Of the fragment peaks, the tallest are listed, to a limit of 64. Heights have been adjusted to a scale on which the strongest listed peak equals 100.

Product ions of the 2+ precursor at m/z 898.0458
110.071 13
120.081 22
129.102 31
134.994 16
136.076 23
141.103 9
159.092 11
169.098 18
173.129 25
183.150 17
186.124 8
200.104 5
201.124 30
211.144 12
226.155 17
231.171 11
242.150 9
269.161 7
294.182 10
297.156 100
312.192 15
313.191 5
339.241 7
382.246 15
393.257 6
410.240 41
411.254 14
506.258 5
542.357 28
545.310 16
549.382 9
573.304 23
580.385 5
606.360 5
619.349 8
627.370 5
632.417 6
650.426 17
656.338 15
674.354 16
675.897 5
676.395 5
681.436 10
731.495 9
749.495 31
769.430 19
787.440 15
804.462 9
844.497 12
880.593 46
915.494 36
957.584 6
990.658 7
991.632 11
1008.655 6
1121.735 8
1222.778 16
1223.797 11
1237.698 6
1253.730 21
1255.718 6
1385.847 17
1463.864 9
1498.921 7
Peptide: PAQLYTLQPKLPITVL
Estimated confidence: 90%
Mods: none
Elemental formula: C86H143N19O22
Precursor error: +6.4 ppm
Explained intensity: 73%
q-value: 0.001
Protein: Bifunctional purine biosynthesis protein ATIC (ATIC, P31939)
Precursor neutral mass: 1794.077 Da
Explained peaks:
136.076 Imm-Y
141.103 a2
169.098 b2
173.129 TV-CO internal
183.150 LP-CO internal
200.104 AQ internal
201.124 TV internal
211.144 LP internal
226.155 PK internal
231.171 y2
242.150 QL internal
269.161 a3
294.182 PIT-H2O internal
297.156 b3
312.192 PIT internal
339.241 PKL internal
382.246 a4
410.240 b4
542.357 y5
545.310 a5
549.382 PKLPI internal
573.304 b5
627.370 b11²⁺
650.426 PKLPIT internal
656.338 b6-H2O
674.354 b6
675.897 b12²⁺
676.395 b12²⁺ iso1
769.430 b7-H2O
787.440 b7
880.593 y8
915.494 b8
991.632 y9-NH3
1008.655 y9
1121.735 y10
1222.778 y11
1253.730 b11
1385.847 y12
1463.864 b13
1498.921 y13

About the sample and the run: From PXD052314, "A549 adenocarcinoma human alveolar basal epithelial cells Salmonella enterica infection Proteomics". The study covers Escherichia coli and Homo sapiens. No protease was used to prepare these peptides. Setup: Orbitrap Exploris 480, HCD.